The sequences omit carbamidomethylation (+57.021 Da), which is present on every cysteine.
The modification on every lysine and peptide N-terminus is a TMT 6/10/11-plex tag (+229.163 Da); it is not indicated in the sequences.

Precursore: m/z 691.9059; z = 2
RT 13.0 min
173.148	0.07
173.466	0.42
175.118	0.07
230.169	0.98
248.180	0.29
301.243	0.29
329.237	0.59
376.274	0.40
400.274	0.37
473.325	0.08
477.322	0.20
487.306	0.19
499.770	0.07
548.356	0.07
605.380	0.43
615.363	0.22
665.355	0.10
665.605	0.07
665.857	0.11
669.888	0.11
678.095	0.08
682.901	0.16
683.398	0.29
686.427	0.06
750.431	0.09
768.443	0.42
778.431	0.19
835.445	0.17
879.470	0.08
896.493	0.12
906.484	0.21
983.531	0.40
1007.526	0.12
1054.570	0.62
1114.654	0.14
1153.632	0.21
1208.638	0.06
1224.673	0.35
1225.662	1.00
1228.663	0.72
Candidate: VASQYGATK, 0.99
Formula: C56[13C]8H105N13[15N]2O18; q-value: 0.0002; Measured neutral mass: 1381.797 Da; Order not fixed by the main ion series: none
Peak annotations: 230.169 (tag ion), 1054.570 (y(8)), 329.237 (b(1)), 605.380 (y(4)), 768.443 (y(5)), 376.274 (y(1)), 983.531 (y(7)), 400.274 (b(2)), 301.243 (a(1)), 615.363 (b(4)), 906.484 (b(7)), 477.322 (y(2)), 778.431 (b(5)), 487.306 (b(3)), 835.445 (b(6)), 682.901 (p-H2O 2+), 1007.526 (b(8)), 896.493 (y(6)), 750.431 (y(5)-H2O), 879.470 (y(6)-NH3), 548.356 (y(3))

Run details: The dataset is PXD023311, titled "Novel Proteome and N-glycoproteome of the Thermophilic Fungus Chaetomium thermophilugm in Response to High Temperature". Source organism: Thermochaetoides thermophila. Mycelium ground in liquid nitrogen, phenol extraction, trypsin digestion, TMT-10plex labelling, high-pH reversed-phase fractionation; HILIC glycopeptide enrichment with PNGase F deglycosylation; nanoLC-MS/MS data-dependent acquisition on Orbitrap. Sample conditions: strain: CGMCC 3.17990; material: mycelium; medium: CCM medium; time: 3 days growth; temperature: 30, 50 and 55 °C mixed in one TMT set; fraction: 14. enzyme=trypsin. The measurements used Q Exactive Plus as the mass spectrometer and HCD for fragmentation.